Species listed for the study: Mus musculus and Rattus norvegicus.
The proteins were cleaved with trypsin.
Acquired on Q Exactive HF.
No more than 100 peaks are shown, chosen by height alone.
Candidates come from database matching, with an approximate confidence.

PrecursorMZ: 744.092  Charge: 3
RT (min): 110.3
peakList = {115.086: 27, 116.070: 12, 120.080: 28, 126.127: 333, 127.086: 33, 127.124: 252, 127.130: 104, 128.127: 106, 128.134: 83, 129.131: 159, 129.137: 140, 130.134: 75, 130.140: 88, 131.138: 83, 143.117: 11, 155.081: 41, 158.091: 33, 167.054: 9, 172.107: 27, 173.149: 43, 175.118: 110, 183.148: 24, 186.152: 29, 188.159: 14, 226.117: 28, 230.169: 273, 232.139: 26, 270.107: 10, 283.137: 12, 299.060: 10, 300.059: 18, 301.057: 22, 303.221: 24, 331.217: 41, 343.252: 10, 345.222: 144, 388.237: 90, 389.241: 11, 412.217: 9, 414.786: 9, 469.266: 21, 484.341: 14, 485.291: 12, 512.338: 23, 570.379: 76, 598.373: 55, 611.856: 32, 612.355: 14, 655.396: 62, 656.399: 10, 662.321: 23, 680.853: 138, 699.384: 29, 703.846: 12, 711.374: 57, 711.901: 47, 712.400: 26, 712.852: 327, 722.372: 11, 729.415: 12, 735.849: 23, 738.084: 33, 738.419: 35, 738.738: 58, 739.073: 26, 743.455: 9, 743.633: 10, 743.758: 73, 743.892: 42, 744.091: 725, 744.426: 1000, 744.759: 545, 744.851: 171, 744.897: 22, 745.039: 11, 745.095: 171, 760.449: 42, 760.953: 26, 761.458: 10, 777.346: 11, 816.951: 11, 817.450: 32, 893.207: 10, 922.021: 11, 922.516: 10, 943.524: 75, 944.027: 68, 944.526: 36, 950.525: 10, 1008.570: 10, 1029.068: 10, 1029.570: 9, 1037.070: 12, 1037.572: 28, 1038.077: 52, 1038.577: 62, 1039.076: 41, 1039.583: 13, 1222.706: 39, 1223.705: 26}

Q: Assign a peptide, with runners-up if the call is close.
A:
1. (tmt)-TGPIGPQGAPGK(tmt)PGPDGLR - high

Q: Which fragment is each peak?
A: reporter at 126.127 | reporter at 127.124 | reporter at 127.130 | reporter at 128.127 | reporter at 128.134 | reporter at 129.131 | reporter at 129.137 | reporter at 130.134 | reporter at 130.140 | reporter at 131.138 | y1-NH3 at 158.091 | y1 at 175.118 | internal GAP at 226.117 | whole tag at 230.169 | internal GPD at 270.107 | internal GPQ at 283.137 | a1 at 303.221 | b1 at 331.217 | y3 at 345.222 | b2 at 388.237 | b2 13C at 389.241 | b3 at 485.291 | internal PGK(tmt) at 512.338 | a4 at 570.379 | b4 at 598.373 | y10^2 at 611.856 | y10^2 13C at 612.355 | b5 at 655.396 | b5 13C at 656.399 | y7 at 711.374 | parent-H2O^3 at 738.084 | parent-H2O^3 13C at 738.419 | parent^3 at 744.091 | parent^3 13C at 744.426 | parent^3 13C2 at 744.759 | b12^2 at 760.449 | b12^2 13C at 760.953 | b12^2 13C2 at 761.458 | y15^2 at 816.951 | y17^2 at 922.021 | y17^2 13C at 922.516 | b16^2 at 943.524 | b16^2 13C at 944.027 | b16^2 13C2 at 944.526 | y18^2 at 950.525 | b9 at 1008.570 | y10 at 1222.706 | y10 13C at 1223.705